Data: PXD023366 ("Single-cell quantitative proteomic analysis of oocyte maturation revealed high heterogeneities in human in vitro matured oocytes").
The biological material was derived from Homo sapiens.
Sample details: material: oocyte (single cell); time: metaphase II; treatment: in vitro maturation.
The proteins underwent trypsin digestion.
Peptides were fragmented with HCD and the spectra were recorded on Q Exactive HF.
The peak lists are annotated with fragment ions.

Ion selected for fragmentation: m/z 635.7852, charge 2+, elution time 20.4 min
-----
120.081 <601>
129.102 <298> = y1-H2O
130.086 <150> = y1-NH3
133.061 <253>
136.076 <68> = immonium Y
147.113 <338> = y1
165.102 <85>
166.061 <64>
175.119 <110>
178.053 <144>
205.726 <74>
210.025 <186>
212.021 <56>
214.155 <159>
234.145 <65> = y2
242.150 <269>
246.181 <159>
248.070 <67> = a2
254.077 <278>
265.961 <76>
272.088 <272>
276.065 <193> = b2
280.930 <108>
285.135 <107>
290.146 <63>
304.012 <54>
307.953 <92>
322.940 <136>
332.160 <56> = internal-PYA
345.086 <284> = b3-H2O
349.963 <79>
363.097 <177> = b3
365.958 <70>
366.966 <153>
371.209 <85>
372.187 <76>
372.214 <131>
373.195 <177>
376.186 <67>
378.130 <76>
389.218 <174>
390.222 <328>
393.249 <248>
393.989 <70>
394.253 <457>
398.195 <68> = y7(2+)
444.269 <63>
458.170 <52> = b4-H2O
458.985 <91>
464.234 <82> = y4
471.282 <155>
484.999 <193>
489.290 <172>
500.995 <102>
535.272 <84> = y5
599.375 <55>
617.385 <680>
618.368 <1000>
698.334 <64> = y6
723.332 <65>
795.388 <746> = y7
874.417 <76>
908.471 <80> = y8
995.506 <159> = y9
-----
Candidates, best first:
* DC[Carbamidomethyl]SLPYATESK	99%
Theoretical neutral mass: 1269.5547 Da | Mass error: +0.9 ppm | Cleavages seen: 8 of 10 | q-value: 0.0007 | Taxon: Homo sapiens | Stretches of unproven order: D1-C2, T8-E9